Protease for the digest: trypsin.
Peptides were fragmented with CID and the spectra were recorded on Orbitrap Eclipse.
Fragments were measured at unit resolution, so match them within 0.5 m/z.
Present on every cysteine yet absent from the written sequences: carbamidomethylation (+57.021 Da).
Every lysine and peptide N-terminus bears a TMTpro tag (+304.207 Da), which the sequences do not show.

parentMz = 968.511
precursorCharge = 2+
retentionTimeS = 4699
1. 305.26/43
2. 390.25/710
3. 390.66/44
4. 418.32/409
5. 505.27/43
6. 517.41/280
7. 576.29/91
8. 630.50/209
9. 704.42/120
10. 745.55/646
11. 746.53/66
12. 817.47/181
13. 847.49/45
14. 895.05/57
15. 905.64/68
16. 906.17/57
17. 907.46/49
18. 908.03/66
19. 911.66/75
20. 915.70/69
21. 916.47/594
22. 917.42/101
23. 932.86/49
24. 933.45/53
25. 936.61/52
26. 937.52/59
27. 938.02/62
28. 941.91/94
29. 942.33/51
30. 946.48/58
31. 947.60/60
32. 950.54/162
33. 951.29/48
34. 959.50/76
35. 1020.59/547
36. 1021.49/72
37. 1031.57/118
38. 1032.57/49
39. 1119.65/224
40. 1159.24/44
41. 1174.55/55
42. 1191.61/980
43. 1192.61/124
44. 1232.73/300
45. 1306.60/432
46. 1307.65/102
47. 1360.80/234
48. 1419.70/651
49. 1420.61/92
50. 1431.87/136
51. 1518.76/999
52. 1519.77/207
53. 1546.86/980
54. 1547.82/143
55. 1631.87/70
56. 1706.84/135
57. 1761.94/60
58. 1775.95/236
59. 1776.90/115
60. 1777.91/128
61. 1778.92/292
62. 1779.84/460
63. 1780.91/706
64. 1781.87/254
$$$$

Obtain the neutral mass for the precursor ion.
Result 1935.007 Da; calc: (m/z − 1.00728) × 2.

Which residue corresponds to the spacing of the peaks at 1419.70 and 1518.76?
The gap amounts to 99.06; the matching residue is valine (V) at residue mass 99.07.

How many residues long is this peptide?
Number of residues: 15.

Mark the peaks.
390.25 y4+, 505.27 y5+ +D, 576.29 y6+ +A, 704.42 y7+ +Q, 817.47 y8+ +L, 916.47 y9+ +V, 1031.57 y10+ +D, 1191.61 y11+ +C, 1306.60 y12+ +D, 1419.70 y13+ +L, 1518.76 y14+ +V, 418.32 b1+ +I, 517.41 b2+ +V, 630.50 b3+ +L, 745.55 b4+ +D, 905.64 b5+ +C, 1020.59 b6+ +D, 1119.65 b7+ +V, 1232.73 b8+ +L, 1360.80 b9+ +Q, 1431.87 b10+ +A, 1546.86 b11+ +D, 1761.94 b14+ +GGT, 1174.55 y11-NH3+, 959.50 p-H2O++, 746.53 b4+ M+1, 917.42 y9+ M+1, 1021.49 b6+ M+1, 1032.57 y10+ M+1, 1192.61 y11+ M+1, 1307.65 y12+ M+1, 1420.61 y13+ M+1, 1519.77 y14+ M+1, 1547.82 b11+ M+1

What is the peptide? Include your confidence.
  IVLDCDVLQADGGTR	99%

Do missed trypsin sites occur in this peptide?
No.

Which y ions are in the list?
y4, y5, y6, y7, y8, y9, y10, y11, y12, y13 and y14.

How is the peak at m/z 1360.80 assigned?
The peak at m/z 1360.80 is the ion b9+, which here means the first 9 residues (IVLDCDVLQ), charge 1+.